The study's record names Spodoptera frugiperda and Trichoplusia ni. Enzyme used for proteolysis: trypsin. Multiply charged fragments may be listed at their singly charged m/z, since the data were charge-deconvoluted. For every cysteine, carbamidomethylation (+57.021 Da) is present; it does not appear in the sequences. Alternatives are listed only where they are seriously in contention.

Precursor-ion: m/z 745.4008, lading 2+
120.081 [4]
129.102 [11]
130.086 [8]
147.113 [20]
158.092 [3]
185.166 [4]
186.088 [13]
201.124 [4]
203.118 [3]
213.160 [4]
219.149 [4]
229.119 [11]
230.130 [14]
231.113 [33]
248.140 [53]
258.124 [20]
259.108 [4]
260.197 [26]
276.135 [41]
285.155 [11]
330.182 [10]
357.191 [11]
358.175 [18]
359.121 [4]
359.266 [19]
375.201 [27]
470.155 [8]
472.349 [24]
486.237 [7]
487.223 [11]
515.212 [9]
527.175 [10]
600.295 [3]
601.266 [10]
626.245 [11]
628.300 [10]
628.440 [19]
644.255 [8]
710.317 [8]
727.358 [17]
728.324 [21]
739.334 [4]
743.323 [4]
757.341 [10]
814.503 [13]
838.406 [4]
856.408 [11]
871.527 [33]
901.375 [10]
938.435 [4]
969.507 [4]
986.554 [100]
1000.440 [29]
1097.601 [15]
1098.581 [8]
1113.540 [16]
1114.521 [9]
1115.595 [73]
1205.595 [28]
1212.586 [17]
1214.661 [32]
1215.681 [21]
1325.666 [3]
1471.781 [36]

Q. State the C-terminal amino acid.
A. Residue: lysine (K).

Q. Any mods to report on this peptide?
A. Yes: deamidation on N5.

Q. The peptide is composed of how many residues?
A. Number of residues: 14.

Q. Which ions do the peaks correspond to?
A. 986.554 y(10), 1115.595 y(11), 248.140 a(2), 276.135 b(2), 871.527 y(9), 1214.661 y(12), 1000.440 b(10)-H2O, 375.201 b(3), 260.197 y(2), 472.349 y(4), 258.124 b(2)-H2O, 147.113 y(1), 628.440 y(6), 359.266 y(3), 358.175 b(3)-NH3, 1212.586 b(12)-H2O, 814.503 y(8), 487.223 b(4)-NH3, 129.102 y(1)-H2O, 229.119 VE internal, 357.191 b(3)-H2O, 601.266 b(5)-H2O, 901.375 b(9)-H2O, 130.086 y(1)-NH3, 1098.581 y(11)-NH3, 486.237 b(4)-H2O, 213.160 VI internal, 259.108 b(2)-NH3, 120.081 imm F, 359.121 EN(deam)GG internal, 185.166 VI-CO internal, 201.124 VE-CO internal, 1325.666 b(13)-H2O

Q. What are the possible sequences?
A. QFVEN(deam)GGEGVIVIK
Estimated probability: 0.99

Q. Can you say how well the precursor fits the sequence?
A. Calculated m/z: 745.3985; error: +3.1 ppm.

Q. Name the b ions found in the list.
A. b2 and b3.

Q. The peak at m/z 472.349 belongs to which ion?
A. The ion at m/z 472.349 is y(4), corresponding to the last 4 residues (IVIK), charge 1+.